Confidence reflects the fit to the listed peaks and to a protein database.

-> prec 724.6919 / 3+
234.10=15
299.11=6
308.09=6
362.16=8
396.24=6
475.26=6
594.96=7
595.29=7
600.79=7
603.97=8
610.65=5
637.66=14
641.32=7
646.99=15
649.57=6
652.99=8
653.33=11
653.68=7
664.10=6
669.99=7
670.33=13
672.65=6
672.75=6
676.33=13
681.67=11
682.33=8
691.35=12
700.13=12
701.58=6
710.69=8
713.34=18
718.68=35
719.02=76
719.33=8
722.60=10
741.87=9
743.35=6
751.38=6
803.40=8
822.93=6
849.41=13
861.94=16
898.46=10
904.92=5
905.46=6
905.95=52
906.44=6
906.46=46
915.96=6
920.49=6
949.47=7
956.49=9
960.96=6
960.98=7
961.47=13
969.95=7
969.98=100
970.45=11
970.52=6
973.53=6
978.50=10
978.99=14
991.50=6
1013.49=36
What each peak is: 234.10 = y2, 362.16 = y3, 475.26 = y4, 682.33 = b12-NH3++, 718.68 = parent-H2O+++, 719.02 = parent-NH3+++, 849.41 = b15++, 905.95 = b16++, 920.49 = y8, 960.98 = b17-H2O++, 961.47 = b17-NH3++, 969.98 = b17++, 978.50 = y17++, 991.50 = y9, 1013.49 = b18++
Candidate sequences:
* TDYGKDLMEKAKTSEIQSQ [fairly high, 90%]
Chemical formula: C91H150N24O35S
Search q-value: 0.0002
Source protein: Apolipoprotein A-II (Apoa2, P09813)
Position in protein: 42-60
Species: Mus musculus
Measured neutral mass: 2171.054 Da

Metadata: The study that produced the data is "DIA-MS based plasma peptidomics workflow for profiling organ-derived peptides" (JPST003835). The sample was prepared from Mus musculus. Sample details: material: kidney; extract: endogenous peptide extract. No protease was added before measurement. Measurements were performed with timsTOF HT as the instrument.